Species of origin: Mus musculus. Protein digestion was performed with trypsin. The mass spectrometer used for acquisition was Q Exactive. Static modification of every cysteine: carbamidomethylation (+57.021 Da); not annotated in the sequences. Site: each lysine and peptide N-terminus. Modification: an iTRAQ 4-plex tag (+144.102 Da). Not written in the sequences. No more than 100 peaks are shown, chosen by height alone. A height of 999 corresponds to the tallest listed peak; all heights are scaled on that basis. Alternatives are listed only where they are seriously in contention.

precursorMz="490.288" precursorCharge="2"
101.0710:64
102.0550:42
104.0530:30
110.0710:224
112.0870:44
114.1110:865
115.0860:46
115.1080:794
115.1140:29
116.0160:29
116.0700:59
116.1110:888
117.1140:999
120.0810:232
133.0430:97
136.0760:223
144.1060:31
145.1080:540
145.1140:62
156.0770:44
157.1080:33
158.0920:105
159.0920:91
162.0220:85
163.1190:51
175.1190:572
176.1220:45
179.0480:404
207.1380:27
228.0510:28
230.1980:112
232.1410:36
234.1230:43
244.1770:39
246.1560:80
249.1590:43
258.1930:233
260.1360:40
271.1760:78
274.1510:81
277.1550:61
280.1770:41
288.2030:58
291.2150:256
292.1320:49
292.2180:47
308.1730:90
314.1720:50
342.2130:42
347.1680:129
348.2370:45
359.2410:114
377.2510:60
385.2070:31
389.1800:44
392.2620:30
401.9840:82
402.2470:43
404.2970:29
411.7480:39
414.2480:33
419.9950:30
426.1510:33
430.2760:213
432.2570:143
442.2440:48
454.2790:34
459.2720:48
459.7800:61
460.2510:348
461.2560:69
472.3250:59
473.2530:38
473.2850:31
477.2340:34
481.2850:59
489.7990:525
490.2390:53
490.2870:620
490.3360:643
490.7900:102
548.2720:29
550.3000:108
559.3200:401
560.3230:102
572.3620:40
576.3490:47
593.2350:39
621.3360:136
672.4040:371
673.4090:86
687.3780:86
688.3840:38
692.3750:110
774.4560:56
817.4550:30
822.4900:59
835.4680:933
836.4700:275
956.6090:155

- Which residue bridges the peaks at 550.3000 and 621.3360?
  The match is alanine (A): gap 71.0360, residue mass 71.0371.

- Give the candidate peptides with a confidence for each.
  YLEAAIR - 90%; else YLEAALR - 5%

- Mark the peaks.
  175.1190 [y1]; 288.2030 [y2]; 359.2410 [y3]; 430.2760 [y4]; 559.3200 [y5]; 672.4040 [y6]; 308.1730 [b1]; 550.3000 [b3]; 621.3360 [b4]; 692.3750 [b5]; 157.1080 [y1-H2O]; 158.0920 [y1-NH3]; 271.1760 [y2-NH3]; 342.2130 [y3-NH3]; 280.1770 [a1]; 481.2850 [precursor-H2O^2+]; 490.2870 [precursor^2+]; 314.1720 [LEA internal]; 385.2070 [LEAA internal]; 102.0550 [imm. E]; 112.0870 [imm. R-NH3]; 136.0760 [imm. Y]; 145.1080 [intact tag]; 114.1110 [reporter ion]; 115.1080 [reporter ion]; 115.1140 [reporter ion]; 116.1110 [reporter ion]; 117.1140 [reporter ion]; 176.1220 [y1 isotope]; 490.7900 [precursor^2+ isotope]; 560.3230 [y5 isotope]; 673.4090 [y6 isotope]

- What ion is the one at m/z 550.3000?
  m/z 550.3000 is identified as b3, representing the first 3 residues (YLE), charge 1+.

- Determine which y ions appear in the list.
  y1, y2, y3, y4, y5 and y6.